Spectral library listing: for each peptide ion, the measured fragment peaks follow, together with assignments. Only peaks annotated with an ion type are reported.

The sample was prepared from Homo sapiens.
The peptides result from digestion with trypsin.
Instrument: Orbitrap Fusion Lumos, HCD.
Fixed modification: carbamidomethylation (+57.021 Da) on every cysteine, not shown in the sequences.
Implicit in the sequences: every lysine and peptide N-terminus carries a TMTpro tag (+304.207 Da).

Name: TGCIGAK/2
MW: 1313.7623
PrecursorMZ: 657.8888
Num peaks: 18
305.2140 35 whole tag
378.2664 7 a1
406.2617 33 b1
451.3198 81 y1
463.2831 15 b2
522.3571 26 y2
579.3783 100 y3
595.3196 14 a3
623.3139 69 b3
648.8838 16 parent-H2O 2+
692.4624 38 y4
708.4037 27 a4
736.3983 64 b4
793.4199 36 b5
836.4622 14 a6
852.4915 12 y5
864.4564 52 b6
909.5142 60 y6
Estimated confidence: 0.99

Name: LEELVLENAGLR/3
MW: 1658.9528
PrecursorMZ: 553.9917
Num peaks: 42
158.0923 2 y1-NH3
175.1187 11 y1
185.1646 6 int. LV-CO
186.0871 1 int. NA
213.1595 1 int. LV
215.1387 6 int. EL-CO
241.0816 2 int. EE-H2O
243.1338 4 int. EL
259.0921 1 int. EE
271.1761 2 y2-NH3
288.2027 2 y2
305.2141 3 whole tag
328.1978 3 y3-NH3
345.2241 8 y3
357.1763 2 int. LEN
386.7185 1 y7 2+
390.3040 2 a1
399.2346 2 y4-NH3
416.2610 8 y4
418.2985 13 b1
513.2774 5 y5-NH3
519.3463 1 a2
530.3038 35 y5
547.3408 20 b2
641.3361 5 y6-H2O
642.3202 4 y6-NH3
648.3883 8 a3
658.3730 1 b3-H2O
659.3461 51 y6
676.3831 100 b3
754.4193 2 y7-H2O
755.4036 5 y7-NH3
761.4719 9 a4
771.4567 2 b4-H2O
772.4296 71 y7
789.4667 76 b4
854.4708 2 y8-NH3
860.5394 2 a5
871.4979 20 y8
888.5350 24 b5
984.5811 2 y9
1001.6177 1 b6
Estimated confidence: 0.99

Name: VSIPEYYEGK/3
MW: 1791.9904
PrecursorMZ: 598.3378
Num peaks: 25
136.0757 100 imm Y
199.1074 13 int. PE-CO
226.1633 5 y1 2+
227.1023 24 int. PE
265.1181 8 int. EY-CO
293.1128 7 int. EY
305.2141 8 whole tag
376.2879 4 a1
390.1655 11 int. PEY
404.2828 19 b1
451.3199 31 y1
473.3044 8 b2-H2O
491.3146 36 b2
508.3412 75 y2
576.4037 15 a3
586.3881 19 b3-H2O
604.3986 80 b3
619.3731 10 y3-H2O
637.3835 44 y3
800.4466 21 y4
802.4992 6 a5
830.4932 72 b5
963.5090 6 y5
965.5609 6 a6
993.5562 19 b6
Estimated confidence: 0.99